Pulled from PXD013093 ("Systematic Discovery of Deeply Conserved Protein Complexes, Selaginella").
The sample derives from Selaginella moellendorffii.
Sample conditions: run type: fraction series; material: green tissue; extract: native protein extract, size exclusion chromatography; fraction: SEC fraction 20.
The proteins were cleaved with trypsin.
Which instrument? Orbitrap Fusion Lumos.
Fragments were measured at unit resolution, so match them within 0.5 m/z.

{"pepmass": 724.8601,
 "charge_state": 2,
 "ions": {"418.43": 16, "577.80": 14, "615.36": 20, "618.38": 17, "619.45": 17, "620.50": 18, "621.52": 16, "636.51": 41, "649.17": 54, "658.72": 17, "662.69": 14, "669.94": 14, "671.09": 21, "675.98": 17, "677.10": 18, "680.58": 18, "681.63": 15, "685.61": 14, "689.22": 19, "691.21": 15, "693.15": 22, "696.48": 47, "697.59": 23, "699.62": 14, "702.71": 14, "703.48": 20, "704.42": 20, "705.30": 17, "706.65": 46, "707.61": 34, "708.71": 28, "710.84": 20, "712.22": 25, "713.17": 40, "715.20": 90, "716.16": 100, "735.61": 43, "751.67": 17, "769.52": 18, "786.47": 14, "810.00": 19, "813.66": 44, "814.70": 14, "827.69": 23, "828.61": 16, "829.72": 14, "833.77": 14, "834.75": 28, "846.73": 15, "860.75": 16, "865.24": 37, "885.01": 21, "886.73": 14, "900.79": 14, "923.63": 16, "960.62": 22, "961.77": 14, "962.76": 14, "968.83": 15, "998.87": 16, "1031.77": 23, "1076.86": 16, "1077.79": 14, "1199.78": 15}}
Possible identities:
1) [+42.0106]-ANDGGGTVVFASVGR - probable, 90%
Monoisotopic mass: 1447.7056 Da; Matched intensity: 31%; Backbone bonds with an ion: 5 of 14; From protein: Dipeptidylpeptidase IV N-terminal domain-containing protein (SELMODRAFT_121622, D8SPD4); Protein's organism: Selaginella moellendorffii; Measured neutral mass: 1447.706 Da
Interpreted peaks: {"y(4)": 418.43, "y(6)": 636.51, "y(7)": 735.61, "y(8)": 834.75, "b(7)": 615.36, "b(9)": 813.66, "b(10)": 960.62, "y(6)-NH3": 619.45, "b(8)-H2O": 696.48, "b(13)-H2O": 1199.78, "y(11)-H2O or b(11)": 1031.77, "p-H2O 2+": 716.16, "b(8)-H2O iso1": 697.59, "b(9) iso1": 814.70, "b(10) iso1": 961.77}